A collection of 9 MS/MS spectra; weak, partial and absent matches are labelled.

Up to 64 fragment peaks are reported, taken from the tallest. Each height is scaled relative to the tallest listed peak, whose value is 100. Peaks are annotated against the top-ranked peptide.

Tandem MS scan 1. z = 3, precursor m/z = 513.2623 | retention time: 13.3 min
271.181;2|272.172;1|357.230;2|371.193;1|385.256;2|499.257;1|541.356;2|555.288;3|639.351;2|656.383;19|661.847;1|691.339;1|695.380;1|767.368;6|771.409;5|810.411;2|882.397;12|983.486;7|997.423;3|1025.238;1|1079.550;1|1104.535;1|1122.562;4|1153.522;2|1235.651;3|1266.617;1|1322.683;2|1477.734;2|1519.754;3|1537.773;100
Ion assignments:
| m/z | ion |
|---|---|
| 272.172 | y2 |
| 385.256 | y3 |
| 541.356 | y4 |
| 271.181 | y4 2+ |
| 656.383 | y5 |
| 771.409 | y6 |
| 983.486 | y8 |
| 555.288 | b5 |
| 767.368 | b7 |
| 882.397 | b8 |
| 997.423 | b9 |
| 1153.522 | b10 |
| 1266.617 | b11 |
| 639.351 | y5-NH3 |
| 1122.562 | y9-NH3 |
| 1235.651 | y10-NH3 |
| 1322.683 | y11-NH3 |
| 661.847 | y11-NH3 2+ |
| 1537.773 | parent |
Interpretation: ES(-18.01)SLRPDDDRIPR
Posterior probability: 40%
Other possibilities: E(-18.01)SSLRPDDDRIPR, probability 30%; ESS(-18.01)LRPDDDRIPR, probability 15%
Same sequence; the site is what is uncertain.

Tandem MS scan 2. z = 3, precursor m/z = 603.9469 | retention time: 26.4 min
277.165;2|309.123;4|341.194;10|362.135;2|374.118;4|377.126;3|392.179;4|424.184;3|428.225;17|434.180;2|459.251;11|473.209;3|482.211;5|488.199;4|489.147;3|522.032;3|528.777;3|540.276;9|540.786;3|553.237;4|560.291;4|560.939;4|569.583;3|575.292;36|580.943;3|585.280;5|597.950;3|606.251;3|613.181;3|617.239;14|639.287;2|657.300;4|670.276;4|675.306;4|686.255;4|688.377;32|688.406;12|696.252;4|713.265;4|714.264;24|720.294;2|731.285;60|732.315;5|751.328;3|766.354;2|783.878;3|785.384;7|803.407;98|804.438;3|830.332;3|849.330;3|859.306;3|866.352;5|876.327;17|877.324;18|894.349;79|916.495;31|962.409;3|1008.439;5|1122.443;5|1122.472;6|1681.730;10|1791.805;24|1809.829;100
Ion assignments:
| m/z | ion |
|---|---|
| 341.194 | y2 |
| 428.225 | y3 |
| 575.292 | y4 |
| 688.377 | y5 |
| 803.407 | y6 |
| 916.495 | y7 |
| 540.276 | y8 2+ |
| 1681.730 | y13 |
| 488.199 | b4 |
| 617.239 | b5 |
| 309.123 | b5 2+ |
| 731.285 | b6 |
| 894.349 | b7 |
| 1122.472 | b9 |
| 785.384 | y6-H2O |
| 713.265 | b6-H2O |
| 714.264 | b6-NH3 |
| 876.327 | b7-H2O |
| 877.324 | b7-NH3 |
| 866.352 | a7 |
| 597.950 | parent-H2O 3+ |
| 1809.829 | parent |
| 374.118 | int. DEE |
| 392.179 | int. YLD |
| 489.147 | int. DDEE |
Interpretation: KDDEENYLDLFSH(+57.02)K
Posterior probability: 70%

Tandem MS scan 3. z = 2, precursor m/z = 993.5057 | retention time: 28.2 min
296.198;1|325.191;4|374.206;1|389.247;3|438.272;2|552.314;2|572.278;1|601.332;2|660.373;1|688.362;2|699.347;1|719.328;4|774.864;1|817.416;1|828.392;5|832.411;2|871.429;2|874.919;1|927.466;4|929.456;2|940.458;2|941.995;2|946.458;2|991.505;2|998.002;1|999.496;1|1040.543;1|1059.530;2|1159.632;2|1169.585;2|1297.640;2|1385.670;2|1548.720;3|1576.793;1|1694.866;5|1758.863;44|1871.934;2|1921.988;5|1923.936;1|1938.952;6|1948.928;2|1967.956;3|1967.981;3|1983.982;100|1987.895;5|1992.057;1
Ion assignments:
| m/z | ion |
|---|---|
| 389.247 | y3 |
| 552.314 | y4 |
| 699.347 | y5 |
| 828.392 | y6 |
| 927.466 | y7 |
| 1040.543 | y8 |
| 1169.585 | y9 |
| 1385.670 | y11 |
| 1548.720 | y12 |
| 774.864 | y12 2+ |
| 1758.863 | y14 |
| 1871.934 | y15 |
| 325.191 | b3 |
| 438.272 | b4 |
| 601.332 | b5 |
| 688.362 | b6 |
| 817.416 | b7 |
| 946.458 | b8 |
| 1059.530 | b9 |
| 1694.866 | y14-CH4SO |
| 871.429 | y14-NH3 2+ |
| 660.373 | a6 |
| 374.206 | int. PIY |
| 719.328 | int. PIYSEE |
Interpretation: NLPIYSEEIVEM(+15.99)YK(+57.02)GK
Posterior probability: 65%
Other possibilities: NLPIYSEEIVEM(+15.99)YKGK(+57.02), probability 5%
Same sequence; the site is what is uncertain.

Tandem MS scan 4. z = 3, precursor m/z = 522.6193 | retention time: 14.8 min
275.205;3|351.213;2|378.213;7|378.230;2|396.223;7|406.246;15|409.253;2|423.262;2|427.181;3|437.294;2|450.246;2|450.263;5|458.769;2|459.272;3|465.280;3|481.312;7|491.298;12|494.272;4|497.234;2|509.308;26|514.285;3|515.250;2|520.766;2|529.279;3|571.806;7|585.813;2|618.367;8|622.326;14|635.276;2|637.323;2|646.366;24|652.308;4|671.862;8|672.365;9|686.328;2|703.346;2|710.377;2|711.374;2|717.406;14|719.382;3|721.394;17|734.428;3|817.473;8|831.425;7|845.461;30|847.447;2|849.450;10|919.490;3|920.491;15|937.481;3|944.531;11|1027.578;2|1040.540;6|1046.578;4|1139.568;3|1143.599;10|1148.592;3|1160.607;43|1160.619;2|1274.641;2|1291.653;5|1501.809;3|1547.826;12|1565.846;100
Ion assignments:
| m/z | ion |
|---|---|
| 275.205 | y2 |
| 406.246 | y3 |
| 622.326 | y5 |
| 721.394 | y6 |
| 849.450 | y7 |
| 920.491 | y8 |
| 529.279 | y9 2+ |
| 585.813 | y10 2+ |
| 396.223 | b4 |
| 509.308 | b5 |
| 646.366 | b6 |
| 717.406 | b7 |
| 845.461 | b8 |
| 944.531 | b9 |
| 1160.607 | b11 |
| 1291.653 | b12 |
| 710.377 | b13 2+ |
| 831.425 | y7-H2O |
| 520.766 | y9-NH3 2+ |
| 378.213 | b4-H2O |
| 491.298 | b5-H2O |
| 1027.578 | b10-H2O |
| 514.285 | b10-H2O 2+ |
| 1143.599 | b11-NH3 |
| 571.806 | b11-H2O 2+ |
| 1274.641 | b12-NH3 |
| 637.323 | b12-H2O 2+ |
| 481.312 | a5 |
| 817.473 | a8 |
| 1565.846 | parent |
| 450.246 | int. LHAQ |
Interpretation: QIAT(-18.01)LHAQVTDMKK
Posterior probability: 45%

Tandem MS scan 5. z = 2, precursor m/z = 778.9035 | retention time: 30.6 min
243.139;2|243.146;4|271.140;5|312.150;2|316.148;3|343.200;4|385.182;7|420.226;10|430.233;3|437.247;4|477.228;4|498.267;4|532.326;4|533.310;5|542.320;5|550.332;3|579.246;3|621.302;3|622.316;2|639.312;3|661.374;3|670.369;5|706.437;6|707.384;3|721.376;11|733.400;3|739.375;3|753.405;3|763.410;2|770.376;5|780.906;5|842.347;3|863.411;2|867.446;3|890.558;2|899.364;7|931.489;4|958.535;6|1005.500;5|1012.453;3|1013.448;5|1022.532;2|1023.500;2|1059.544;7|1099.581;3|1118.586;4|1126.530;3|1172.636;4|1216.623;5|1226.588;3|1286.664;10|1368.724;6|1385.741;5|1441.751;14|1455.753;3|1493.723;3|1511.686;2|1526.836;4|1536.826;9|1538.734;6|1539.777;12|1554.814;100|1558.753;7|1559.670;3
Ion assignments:
| m/z | ion |
|---|---|
| 420.226 | y3 |
| 533.310 | y4 |
| 670.369 | y5 |
| 931.489 | y7 |
| 1059.544 | y8 |
| 1172.636 | y9 |
| 1286.664 | y10 |
| 1385.741 | y11 |
| 271.140 | b2 |
| 385.182 | b3 |
| 498.267 | b4 |
| 1368.724 | y11-NH3 |
| 243.146 | a2 |
| 770.376 | parent-NH3 2+ |
Interpretation: (+57.02)-NVNIQNFHISWK
Posterior probability: 90%

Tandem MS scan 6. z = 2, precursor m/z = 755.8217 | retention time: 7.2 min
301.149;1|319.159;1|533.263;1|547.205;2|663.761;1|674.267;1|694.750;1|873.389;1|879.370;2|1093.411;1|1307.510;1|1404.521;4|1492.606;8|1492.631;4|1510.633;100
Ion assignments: none
Interpretation: unidentified

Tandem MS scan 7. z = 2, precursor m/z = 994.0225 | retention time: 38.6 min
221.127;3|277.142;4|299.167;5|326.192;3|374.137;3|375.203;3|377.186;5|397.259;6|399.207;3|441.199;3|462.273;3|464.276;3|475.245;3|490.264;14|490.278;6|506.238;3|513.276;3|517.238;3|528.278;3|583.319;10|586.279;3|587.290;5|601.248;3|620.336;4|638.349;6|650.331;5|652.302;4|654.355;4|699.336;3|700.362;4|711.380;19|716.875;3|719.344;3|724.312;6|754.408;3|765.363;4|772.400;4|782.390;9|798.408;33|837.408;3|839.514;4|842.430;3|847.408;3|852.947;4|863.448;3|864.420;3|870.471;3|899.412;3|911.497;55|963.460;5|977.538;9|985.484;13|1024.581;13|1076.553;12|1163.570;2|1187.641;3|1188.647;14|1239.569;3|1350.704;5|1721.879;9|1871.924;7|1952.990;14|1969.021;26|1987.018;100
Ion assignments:
| m/z | ion |
|---|---|
| 397.259 | y3 |
| 583.319 | y5 |
| 654.355 | y6 |
| 711.380 | y7 |
| 798.408 | y8 |
| 911.497 | y9 |
| 1024.581 | y10 |
| 1187.641 | y11 |
| 1350.704 | y12 |
| 377.186 | b3 |
| 490.264 | b4 |
| 963.460 | b7 |
| 1076.553 | b8 |
| 864.420 | b15 2+ |
| 1721.879 | y15-NH3 |
| 782.390 | b6-H2O |
| 221.127 | a2 |
| 462.273 | a4 |
| 587.290 | int. IFYY |
Interpretation: TFQIFYYLLSGAGEHLK
Posterior probability: 75%

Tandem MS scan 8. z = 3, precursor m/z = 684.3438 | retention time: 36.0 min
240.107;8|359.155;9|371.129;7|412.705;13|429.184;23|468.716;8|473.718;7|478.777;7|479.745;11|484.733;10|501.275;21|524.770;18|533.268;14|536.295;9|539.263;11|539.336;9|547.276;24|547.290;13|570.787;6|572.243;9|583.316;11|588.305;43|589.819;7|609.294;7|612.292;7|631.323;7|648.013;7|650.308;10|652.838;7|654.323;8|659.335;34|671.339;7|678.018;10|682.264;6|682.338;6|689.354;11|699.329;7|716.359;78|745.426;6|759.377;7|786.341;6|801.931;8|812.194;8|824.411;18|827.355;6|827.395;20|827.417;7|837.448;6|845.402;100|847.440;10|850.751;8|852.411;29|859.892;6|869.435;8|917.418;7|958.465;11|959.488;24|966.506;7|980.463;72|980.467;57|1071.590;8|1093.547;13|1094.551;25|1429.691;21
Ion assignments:
| m/z | ion |
|---|---|
| 501.275 | y4 |
| 588.305 | y5 |
| 659.335 | y6 |
| 716.359 | y7 |
| 845.402 | y8 |
| 958.465 | y9 |
| 479.745 | y9 2+ |
| 536.295 | y10 2+ |
| 429.184 | b3 |
| 689.354 | b5 |
| 852.411 | b6 |
| 980.463 | b7 |
| 1093.547 | b8 |
| 547.276 | b8 2+ |
| 824.411 | b14 2+ |
| 699.329 | y7-NH3 |
| 827.395 | y8-H2O |
| 671.339 | b5-H2O |
Interpretation: SFH(+57.02)IFYQLIEGASPEQK
Posterior probability: 60%
Other possibilities: (+57.02)-SFHIFYQLIEGASPEQK, probability 10%
Same sequence; the site is what is uncertain.

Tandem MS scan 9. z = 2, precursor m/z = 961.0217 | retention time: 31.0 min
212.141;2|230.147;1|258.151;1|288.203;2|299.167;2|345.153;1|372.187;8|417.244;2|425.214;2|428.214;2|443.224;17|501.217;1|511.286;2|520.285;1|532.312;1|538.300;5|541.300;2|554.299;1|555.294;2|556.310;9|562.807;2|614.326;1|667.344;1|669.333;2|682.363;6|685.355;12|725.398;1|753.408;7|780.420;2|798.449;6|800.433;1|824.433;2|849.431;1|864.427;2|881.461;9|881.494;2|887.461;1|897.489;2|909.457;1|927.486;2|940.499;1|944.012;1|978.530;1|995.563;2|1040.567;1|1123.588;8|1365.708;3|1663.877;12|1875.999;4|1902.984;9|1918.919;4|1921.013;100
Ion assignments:
| m/z | ion |
|---|---|
| 288.203 | y2 |
| 417.244 | y3 |
| 554.299 | y4 |
| 682.363 | y5 |
| 753.408 | y6 |
| 881.461 | y7 |
| 1123.588 | y9 |
| 1365.708 | y11 |
| 1663.877 | y14 |
| 372.187 | b3 |
| 443.224 | b4 |
| 556.310 | b5 |
| 685.355 | b6 |
| 798.449 | b7 |
| 927.486 | b8 |
| 1040.567 | b9 |
| 864.427 | y7-NH3 |
| 425.214 | b4-H2O |
| 538.300 | b5-H2O |
| 667.344 | b6-H2O |
| 780.420 | b7-H2O |
| 909.457 | b8-H2O |
| 230.147 | a2 |
| 1921.013 | parent |
| 428.214 | int. NALE |
Interpretation: (+57.02)-TVNALEIELQAQHELR
Posterior probability: 70%

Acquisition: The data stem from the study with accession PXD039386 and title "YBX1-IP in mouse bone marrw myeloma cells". The sample was prepared from Mus musculus. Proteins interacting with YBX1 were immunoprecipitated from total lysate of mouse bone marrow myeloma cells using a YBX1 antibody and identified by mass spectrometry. Digested with trypsin. Acquired on Q Exactive HF with CID.